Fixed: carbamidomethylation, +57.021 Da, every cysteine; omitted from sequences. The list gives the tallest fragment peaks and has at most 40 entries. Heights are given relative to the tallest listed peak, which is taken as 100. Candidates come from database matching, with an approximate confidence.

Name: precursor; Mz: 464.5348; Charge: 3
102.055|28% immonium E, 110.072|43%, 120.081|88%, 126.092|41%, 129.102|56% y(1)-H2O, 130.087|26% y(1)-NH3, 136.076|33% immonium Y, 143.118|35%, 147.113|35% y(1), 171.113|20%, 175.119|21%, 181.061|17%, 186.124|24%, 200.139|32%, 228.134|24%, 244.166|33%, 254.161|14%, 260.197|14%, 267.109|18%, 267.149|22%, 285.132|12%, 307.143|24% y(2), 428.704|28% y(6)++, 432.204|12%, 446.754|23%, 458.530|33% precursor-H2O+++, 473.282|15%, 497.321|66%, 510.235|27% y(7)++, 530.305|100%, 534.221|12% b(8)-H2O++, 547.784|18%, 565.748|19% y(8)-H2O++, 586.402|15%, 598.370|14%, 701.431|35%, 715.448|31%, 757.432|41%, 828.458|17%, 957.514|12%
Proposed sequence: QDEYTRYECK (0.90)
Formula: C58H86N16O22S
Monoisotopic mass: 1390.5823 Da
Error: +0.2 ppm
Cleavages seen: 4 of 9
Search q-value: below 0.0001
Protein match: Titin (Ttn, A2ASS6)
Position in protein: 8207-8216
Order not shown by the fragments: Q1-E3, T5-E8
Apparently also in the isolation window: FFHETETPRPK (3+, m/z 463.57): 244.166 (y(2)) | 432.204 (b(3)) | 497.321 (y(4)) | 598.370 (y(5)) | 828.458 (y(7))

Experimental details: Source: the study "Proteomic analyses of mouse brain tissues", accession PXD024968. This one is from Mus musculus. Peptides were generated by digestion with trypsin. Setup: Q Exactive HF, HCD.